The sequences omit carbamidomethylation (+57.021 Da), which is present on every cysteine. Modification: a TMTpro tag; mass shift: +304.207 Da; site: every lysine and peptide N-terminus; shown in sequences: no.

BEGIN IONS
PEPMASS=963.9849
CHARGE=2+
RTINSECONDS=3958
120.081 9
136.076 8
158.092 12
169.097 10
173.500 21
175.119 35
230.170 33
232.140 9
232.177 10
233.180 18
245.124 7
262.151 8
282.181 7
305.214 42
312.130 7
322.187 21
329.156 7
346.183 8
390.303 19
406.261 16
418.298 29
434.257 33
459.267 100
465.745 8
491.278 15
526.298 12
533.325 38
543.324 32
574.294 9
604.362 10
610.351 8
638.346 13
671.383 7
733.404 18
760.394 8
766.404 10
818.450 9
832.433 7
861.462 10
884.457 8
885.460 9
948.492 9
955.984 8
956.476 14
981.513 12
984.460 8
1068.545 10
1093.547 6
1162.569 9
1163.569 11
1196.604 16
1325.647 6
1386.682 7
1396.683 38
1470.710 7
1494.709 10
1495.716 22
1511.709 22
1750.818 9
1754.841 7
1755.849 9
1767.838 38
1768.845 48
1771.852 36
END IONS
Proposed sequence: EGFQGCLASVDLNGR
Posterior probability: 0.99
Molecular formula: C75[13C]7H132N22[15N]2O27S | Cleavages seen: 10 of 14 | Stretches of unproven order: G5-A8, S9-V10
Fragment ions: 175.119 y1, 232.140 y2, 346.183 y3, 459.267 y4, 574.294 y5, 760.394 y7, 434.257 b1, 491.278 b2, 638.346 b3, 766.404 b4, 158.092 y1-17, 329.156 y3-17, 406.261 a1, 610.351 a3, 120.081 immonium F, 305.214 intact tag

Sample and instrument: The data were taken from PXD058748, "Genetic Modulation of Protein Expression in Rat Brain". Taxon: Rattus norvegicus. Sample details: material: whole brain. Digestion was done with trypsin. Spectra were recorded on Orbitrap Fusion using HCD fragmentation.